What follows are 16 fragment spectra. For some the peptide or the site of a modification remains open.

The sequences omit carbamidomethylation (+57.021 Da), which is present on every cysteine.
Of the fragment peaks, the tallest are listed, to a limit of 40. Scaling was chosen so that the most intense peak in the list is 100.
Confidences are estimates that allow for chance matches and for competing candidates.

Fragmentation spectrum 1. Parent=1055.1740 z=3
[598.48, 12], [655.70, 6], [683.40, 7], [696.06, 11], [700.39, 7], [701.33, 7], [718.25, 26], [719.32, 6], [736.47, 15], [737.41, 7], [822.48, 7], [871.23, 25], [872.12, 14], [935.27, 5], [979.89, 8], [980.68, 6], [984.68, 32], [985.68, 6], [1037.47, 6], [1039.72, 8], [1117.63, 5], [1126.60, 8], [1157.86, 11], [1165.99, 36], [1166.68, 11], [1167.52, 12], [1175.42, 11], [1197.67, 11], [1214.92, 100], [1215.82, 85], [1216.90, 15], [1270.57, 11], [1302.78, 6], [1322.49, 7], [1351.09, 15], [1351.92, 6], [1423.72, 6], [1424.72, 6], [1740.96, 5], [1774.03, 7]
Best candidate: YGGSVGSQPPPVAPEPGPVPSS[Phospho]PSQEPPTKR
Posterior probability: 0.55
Not ruled out: YGGSVGSQPPPVAPEPGPVPS[Phospho]SPSQEPPTKR - 0.15; YGGSVGSQPPPVAPEPGPVPSSPS[Phospho]QEPPTKR - 0.05
The fragments leave the site open.
Ions assigned for the first candidate: 1214.92 y_23²⁺ | 1165.99 y_22²⁺ or y_23-H3PO4²⁺ | 871.23 y_16²⁺ | 1351.09 y_26²⁺ | 736.47 b_8 | 598.48 y_5 | 1197.67 b_13 | 696.06 y_12²⁺ | 1126.60 b_12 | 1039.72 y_9 | 979.89 b_21²⁺ | 1774.03 b_19 | 822.48 y_15²⁺ | 737.41 b_8 isotope | 1322.49 y_25²⁺ | 1423.72 b_15 | 1424.72 b_15 isotope | 1740.96 y_16 | 1117.63 y_21²⁺ | 935.27 y_18-H3PO4²⁺

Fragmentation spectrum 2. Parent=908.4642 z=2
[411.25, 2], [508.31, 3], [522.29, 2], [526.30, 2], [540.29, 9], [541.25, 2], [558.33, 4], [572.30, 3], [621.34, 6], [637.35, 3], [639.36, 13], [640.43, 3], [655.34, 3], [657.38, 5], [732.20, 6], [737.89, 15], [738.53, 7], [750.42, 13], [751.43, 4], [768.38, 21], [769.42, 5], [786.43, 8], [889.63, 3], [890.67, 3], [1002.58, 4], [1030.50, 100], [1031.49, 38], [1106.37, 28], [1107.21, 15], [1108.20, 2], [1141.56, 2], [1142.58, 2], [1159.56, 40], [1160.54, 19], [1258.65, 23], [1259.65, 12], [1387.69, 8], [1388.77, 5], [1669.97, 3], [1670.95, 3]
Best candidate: TITLEVEPS[Formyl]DTIENVK
Posterior probability: 0.20
Not ruled out: TITLEVEPSDT[Formyl]IENVK - 0.15
The fragments leave the site open.
Ions assigned for the first candidate: 1030.50 y_9 | 1159.56 y_10 | 1031.49 y_9 isotope | 1258.65 y_11 | 768.38 b_7-H2O | 1160.54 y_10 isotope | 639.36 b_6-H2O | 1259.65 y_11 isotope | 540.29 b_5-H2O | 1387.69 y_12 | 786.43 b_7 | 657.38 b_6 | 1388.77 y_12 isotope | 558.33 b_5 | 640.43 b_6-H2O isotope | 1669.97 b_15 | 1670.95 b_15 isotope | 1141.56 y_10-H2O | 411.25 b_4-H2O

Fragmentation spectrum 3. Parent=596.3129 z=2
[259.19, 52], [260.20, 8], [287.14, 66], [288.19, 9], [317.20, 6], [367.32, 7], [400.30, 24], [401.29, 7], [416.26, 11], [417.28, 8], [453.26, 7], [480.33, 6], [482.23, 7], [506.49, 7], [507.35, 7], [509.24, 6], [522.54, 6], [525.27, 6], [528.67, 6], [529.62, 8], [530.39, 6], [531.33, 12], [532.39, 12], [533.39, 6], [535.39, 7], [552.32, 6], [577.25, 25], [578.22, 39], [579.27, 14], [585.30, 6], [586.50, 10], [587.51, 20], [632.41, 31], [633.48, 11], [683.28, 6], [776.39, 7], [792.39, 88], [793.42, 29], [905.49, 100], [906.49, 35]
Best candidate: [Delta:H(2)C(2)]-FLICTDVAAR
Posterior probability: 0.55
Ions assigned: 905.49 y_8 | 792.39 y_7 | 287.14 b_2 | 259.19 a_2 | 906.49 y_8 isotope | 632.41 y_6 | 793.42 y_7 isotope | 400.30 b_3 | 587.51 prec-H2O²⁺ | 531.33 y_5 | 416.26 y_4 | 633.48 y_6 isotope | 776.39 b_6 | 401.29 b_3 isotope | 453.26 y_8²⁺ | 317.20 y_3

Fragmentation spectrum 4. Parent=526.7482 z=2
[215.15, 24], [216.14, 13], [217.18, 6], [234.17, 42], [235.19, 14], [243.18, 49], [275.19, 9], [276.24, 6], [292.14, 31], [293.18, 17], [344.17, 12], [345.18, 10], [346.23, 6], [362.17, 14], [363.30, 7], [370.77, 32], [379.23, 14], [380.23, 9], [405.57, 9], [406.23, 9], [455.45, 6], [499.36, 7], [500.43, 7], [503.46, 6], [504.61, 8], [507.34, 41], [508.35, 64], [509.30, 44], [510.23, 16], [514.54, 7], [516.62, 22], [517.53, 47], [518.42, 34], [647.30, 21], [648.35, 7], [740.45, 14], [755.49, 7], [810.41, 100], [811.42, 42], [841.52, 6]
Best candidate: unidentified

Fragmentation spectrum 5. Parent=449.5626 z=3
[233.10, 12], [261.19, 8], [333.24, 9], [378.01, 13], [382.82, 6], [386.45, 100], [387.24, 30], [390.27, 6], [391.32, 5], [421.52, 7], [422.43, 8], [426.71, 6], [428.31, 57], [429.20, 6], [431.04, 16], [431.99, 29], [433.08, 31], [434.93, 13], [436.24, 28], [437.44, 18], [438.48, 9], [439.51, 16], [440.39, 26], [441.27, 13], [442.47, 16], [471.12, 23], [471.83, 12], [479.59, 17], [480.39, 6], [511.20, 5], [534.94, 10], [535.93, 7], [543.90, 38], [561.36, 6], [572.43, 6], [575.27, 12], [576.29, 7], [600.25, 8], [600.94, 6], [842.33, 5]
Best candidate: M[Oxidation]LQ[Deamidated]ADPNKVSAR
Posterior probability: 0.60
Not ruled out: M[Oxidation]LQADPN[Deamidated]KVSAR - 0.25
The fragments leave the site open.
Ions assigned for the first candidate: 386.45 y_7²⁺ | 543.90 y_10²⁺ | 479.59 y_9²⁺ | 434.93 y_8-H2O²⁺ | 233.10 a_2 | 534.94 y_10-H2O²⁺ | 333.24 y_3 | 261.19 b_2 | 600.25 y_11²⁺ | 390.27 b_3

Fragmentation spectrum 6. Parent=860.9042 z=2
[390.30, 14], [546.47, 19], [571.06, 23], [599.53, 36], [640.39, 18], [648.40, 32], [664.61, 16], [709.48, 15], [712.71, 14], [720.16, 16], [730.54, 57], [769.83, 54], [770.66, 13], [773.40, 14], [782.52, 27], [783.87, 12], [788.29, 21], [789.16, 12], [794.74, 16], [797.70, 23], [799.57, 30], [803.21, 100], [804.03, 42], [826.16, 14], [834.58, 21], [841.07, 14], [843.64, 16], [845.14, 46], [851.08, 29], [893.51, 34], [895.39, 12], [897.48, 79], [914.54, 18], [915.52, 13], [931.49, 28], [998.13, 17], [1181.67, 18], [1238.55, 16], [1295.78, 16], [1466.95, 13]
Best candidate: LAIQGPEDS[Phospho]PSRQSR
Posterior probability: 0.90
Formula: C67H114N23O28P
Ions assigned: 897.48 y_7 | 730.54 y_6 | 599.53 y_11-H3PO4²⁺ | 893.51 b_9-H3PO4 | 648.40 y_11²⁺ | 799.57 y_7-H3PO4 | 546.47 y_4 | 914.54 y_8-H3PO4 | 1238.55 y_10 | 1295.78 y_11 | 720.16 y_13-H3PO4²⁺ | 709.48 b_7 | 390.30 y_3 | 915.52 y_8-H3PO4 isotope

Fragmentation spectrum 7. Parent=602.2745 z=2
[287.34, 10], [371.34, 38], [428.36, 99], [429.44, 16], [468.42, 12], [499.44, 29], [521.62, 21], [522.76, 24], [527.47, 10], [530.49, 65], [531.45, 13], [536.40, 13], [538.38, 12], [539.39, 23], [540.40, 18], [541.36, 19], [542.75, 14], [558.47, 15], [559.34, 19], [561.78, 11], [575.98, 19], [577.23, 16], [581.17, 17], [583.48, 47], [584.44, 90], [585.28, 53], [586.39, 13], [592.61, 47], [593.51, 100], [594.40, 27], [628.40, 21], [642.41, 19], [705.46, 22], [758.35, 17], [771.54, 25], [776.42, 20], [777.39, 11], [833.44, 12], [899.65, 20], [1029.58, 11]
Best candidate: GSCQE[Methyl]EAGPVR
Posterior probability: 0.70
Not ruled out: GSCQEE[Methyl]AGPVR - 0.15
The fragments leave the site open.
Ions assigned for the first candidate: 593.51 prec-H2O²⁺ | 428.36 y_4 | 530.49 y_9²⁺ | 371.34 y_3 | 499.44 y_5 | 771.54 y_7 | 705.46 b_6 | 628.40 y_6 | 899.65 y_8 | 776.42 b_7 | 559.34 b_5-NH3 | 758.35 b_7-H2O | 429.44 y_4 isotope | 833.44 b_8 | 1029.58 b_10 | 777.39 b_7 isotope

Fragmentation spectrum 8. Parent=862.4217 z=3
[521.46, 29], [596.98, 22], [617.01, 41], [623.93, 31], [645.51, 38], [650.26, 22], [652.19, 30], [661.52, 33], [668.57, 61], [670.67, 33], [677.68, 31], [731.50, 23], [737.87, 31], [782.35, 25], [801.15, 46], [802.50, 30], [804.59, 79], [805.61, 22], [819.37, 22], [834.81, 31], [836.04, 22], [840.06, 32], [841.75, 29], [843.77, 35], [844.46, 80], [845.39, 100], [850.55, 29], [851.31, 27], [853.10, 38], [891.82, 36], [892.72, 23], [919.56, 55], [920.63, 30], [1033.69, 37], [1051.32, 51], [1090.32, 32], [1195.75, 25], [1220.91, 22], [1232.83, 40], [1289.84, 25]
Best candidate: no confident match

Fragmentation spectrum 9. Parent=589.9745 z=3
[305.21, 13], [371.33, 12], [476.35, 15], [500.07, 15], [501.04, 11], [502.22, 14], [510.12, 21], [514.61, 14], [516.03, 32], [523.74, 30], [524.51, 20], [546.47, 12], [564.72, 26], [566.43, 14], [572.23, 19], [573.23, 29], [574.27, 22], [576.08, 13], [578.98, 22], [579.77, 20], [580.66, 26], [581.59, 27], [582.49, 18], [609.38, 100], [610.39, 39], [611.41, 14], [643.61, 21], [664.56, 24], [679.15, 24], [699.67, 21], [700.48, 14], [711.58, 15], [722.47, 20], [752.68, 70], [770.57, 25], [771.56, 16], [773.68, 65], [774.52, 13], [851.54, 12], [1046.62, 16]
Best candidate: N[Deamidated]GKDLGLAFEIPPHMK
Posterior probability: 0.60
Ions assigned: 609.38 y_5 | 610.39 y_5 isotope | 523.74 b_10²⁺ | 580.66 b_11²⁺ | 770.57 b_8 | 722.47 y_6 | 1046.62 b_10 | 771.56 b_8 isotope | 500.07 y_8²⁺ | 305.21 y_5²⁺ | 851.54 y_7

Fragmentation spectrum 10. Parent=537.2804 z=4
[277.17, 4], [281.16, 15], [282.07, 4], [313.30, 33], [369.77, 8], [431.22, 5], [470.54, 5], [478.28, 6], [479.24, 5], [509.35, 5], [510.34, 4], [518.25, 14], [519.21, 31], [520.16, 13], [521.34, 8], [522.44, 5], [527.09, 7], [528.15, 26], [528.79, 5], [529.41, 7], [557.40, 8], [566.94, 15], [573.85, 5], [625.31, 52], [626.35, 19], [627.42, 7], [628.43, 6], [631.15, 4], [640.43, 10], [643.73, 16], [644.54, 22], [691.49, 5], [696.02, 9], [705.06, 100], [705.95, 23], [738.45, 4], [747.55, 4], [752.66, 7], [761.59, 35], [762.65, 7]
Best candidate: FSKN[Deamidated]GKDLGLAFEIPPHM[Oxidation]K
Posterior probability: 0.80
Ions assigned: 705.06 b_13²⁺ | 625.31 y_5 | 761.59 b_14²⁺ | 313.30 y_5²⁺ | 528.15 y_4 | 626.35 y_5 isotope | 566.94 b_11²⁺ | 518.25 b_5-NH3 | 640.43 b_12²⁺ | 696.02 b_13-H2O²⁺ | 478.28 b_4 | 431.22 y_3 | 277.17 y_2-NH3 | 738.45 y_6

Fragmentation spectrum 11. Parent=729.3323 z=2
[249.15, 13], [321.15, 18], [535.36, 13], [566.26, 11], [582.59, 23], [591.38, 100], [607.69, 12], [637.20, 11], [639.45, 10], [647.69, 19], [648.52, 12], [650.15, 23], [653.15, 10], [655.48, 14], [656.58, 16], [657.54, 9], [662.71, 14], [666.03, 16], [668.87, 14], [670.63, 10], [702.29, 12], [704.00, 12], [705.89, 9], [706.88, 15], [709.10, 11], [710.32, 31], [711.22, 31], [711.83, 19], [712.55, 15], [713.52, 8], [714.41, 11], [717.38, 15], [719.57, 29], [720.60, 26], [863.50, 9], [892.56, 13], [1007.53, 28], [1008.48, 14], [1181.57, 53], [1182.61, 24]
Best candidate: none found

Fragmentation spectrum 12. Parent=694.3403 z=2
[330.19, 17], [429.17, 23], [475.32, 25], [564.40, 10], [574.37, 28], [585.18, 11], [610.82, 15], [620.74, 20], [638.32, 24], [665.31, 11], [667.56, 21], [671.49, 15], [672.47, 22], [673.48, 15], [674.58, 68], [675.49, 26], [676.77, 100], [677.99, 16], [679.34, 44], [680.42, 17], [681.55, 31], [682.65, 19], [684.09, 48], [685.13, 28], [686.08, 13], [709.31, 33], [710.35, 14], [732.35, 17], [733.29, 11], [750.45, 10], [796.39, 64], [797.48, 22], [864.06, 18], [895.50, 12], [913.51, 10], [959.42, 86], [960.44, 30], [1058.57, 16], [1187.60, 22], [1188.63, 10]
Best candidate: SIEVYSAYNN[Deamidated]VK
Posterior probability: 0.50
Not ruled out: SIEVYSAYN[Deamidated]NVK - 0.45
The fragments leave the site open.
Ions assigned for the first candidate: 959.42 y_8 | 796.39 y_7 | 679.34 b_6 | 709.31 y_6 | 960.44 y_8 isotope | 574.37 b_5-H2O | 475.32 y_4 | 638.32 y_5 | 429.17 b_4 | 1187.60 y_10 | 797.48 y_7 isotope | 732.35 b_7-H2O | 330.19 b_3 | 680.42 b_6 isotope | 1058.57 y_9 | 710.35 y_6 isotope | 895.50 b_8-H2O | 913.51 b_8 | 564.40 a_5 | 750.45 b_7 | 1188.63 y_10 isotope

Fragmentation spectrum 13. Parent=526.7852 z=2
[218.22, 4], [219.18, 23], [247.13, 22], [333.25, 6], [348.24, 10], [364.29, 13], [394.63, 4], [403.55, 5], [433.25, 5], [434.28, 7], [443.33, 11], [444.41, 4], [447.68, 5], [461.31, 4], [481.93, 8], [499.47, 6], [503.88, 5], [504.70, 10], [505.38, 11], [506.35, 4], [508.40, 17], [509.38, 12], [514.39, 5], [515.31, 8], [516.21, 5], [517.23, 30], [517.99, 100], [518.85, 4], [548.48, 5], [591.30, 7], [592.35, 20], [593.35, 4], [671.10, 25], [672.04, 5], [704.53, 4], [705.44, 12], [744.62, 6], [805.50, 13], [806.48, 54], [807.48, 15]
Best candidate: FVTLSATN[Deamidated]AK
Posterior probability: 0.90
Formula: C47H77N11O16
Ions assigned: 517.99 prec-H2O²⁺ | 806.48 y_8 | 219.18 a_2 | 247.13 b_2 | 592.35 y_6 | 807.48 y_8 isotope | 705.44 y_7 | 505.38 y_5 | 443.33 b_4-H2O | 348.24 b_3 | 434.28 y_4 | 333.25 y_3 | 548.48 b_5 | 433.25 a_4 | 593.35 y_6 isotope | 461.31 b_4 | 444.41 b_4-H2O isotope | 506.35 y_5 isotope | 218.22 y_2

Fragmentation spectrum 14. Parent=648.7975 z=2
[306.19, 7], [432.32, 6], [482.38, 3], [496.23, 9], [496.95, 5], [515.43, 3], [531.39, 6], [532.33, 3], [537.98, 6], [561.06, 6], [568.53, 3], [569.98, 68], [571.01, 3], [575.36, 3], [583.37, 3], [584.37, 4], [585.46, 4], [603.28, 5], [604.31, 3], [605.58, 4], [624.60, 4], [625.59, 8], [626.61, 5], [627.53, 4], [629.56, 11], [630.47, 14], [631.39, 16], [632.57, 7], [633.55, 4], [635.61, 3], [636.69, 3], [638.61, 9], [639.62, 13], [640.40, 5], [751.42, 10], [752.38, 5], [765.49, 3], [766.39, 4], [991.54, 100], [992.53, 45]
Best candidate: SAM[Oxidation]PE[Methyl]GYVQER
Posterior probability: 0.80
Ions assigned: 991.54 y_8 | 569.98 y_9²⁺ | 992.53 y_8 isotope | 639.62 prec-H2O²⁺ | 751.42 y_6 | 496.23 y_8²⁺ | 306.19 b_3 | 531.39 y_4 | 432.32 y_3 | 603.28 b_6 | 752.38 y_6 isotope | 766.39 b_7 | 575.36 a_6

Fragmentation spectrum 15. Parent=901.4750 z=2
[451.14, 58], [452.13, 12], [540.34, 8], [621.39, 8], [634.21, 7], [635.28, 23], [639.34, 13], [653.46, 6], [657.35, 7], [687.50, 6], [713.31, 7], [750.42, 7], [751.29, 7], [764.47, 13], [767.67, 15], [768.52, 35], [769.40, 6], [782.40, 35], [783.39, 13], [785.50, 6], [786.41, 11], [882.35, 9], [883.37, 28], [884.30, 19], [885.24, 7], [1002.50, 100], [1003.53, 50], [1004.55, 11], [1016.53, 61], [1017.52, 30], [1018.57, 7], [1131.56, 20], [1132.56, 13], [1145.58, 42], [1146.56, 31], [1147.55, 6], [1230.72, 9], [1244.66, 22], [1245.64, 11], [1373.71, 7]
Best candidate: unidentified

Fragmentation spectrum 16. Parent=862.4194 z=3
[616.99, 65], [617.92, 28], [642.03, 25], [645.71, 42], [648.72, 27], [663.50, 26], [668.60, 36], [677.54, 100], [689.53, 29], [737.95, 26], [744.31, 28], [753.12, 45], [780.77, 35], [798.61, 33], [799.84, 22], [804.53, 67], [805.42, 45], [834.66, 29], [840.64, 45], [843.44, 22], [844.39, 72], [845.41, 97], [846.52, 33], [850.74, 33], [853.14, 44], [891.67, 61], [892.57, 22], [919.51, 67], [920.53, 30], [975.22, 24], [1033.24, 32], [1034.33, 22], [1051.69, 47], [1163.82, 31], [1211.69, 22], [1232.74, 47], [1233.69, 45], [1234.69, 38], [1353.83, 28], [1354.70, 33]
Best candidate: AGE[Methyl]ARPGPTAESASGPSEDPSVNFLK
Posterior probability: 0.20
Not ruled out: AGEARPGPTAE[Methyl]SASGPSEDPSVNFLK - 0.20
The fragments leave the site open.
Ions assigned for the first candidate: 677.54 b_15²⁺ | 919.51 y_8 | 804.53 y_7 | 616.99 y_11²⁺ | 891.67 b_19²⁺ | 1051.69 b_11 | 1232.74 y_11 | 1233.69 y_11 isotope | 805.42 y_7 isotope | 1033.24 b_22²⁺ | 1163.82 b_24²⁺ | 920.53 y_8 isotope | 1353.83 b_15 | 648.72 b_14²⁺

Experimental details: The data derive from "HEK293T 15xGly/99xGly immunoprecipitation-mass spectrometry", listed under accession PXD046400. Sample origin: Homo sapiens. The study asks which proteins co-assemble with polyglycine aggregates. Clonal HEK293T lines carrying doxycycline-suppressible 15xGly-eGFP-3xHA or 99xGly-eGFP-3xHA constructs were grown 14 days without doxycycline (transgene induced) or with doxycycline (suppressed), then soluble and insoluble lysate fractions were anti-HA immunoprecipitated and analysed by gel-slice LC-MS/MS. Sample conditions: strain: HEK293T; material: cells; extract: anti-HA immunoprecipitate. Proteolysis was carried out with trypsin. How were the spectra acquired? On LTQ Orbitrap Elite, using CID. Fragment m/z values are accurate only to about 0.5.